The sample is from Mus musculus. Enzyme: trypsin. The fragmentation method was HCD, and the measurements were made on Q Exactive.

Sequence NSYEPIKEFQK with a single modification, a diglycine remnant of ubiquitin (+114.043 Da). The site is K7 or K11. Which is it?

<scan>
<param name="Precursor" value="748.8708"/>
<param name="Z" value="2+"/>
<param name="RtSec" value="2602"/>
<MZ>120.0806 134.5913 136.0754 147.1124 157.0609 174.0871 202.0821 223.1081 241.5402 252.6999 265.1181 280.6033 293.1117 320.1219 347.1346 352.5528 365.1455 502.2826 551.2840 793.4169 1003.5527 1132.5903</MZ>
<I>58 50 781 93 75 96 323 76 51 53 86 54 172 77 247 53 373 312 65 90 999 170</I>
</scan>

Site assignment: K7 (NSYEPIK[+114.0429]EFQK). A modification at K7 accounts for y1 at 147.1124 and y4 at 551.2840, whereas one at K11 does not.

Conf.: almost certain, 99%
Fragment assignments: 120.0806 = imm F | 136.0754 = imm Y | 147.1124 = y1 | 174.0871 = a2 | 202.0821 = b2 | 265.1181 = internal YE-CO | 293.1117 = internal YE | 347.1346 = b3-H2O | 365.1455 = b3 | 502.2826 = y7^2 | 551.2840 = y4 | 793.4169 = y5 | 1003.5527 = y7 | 1132.5903 = y8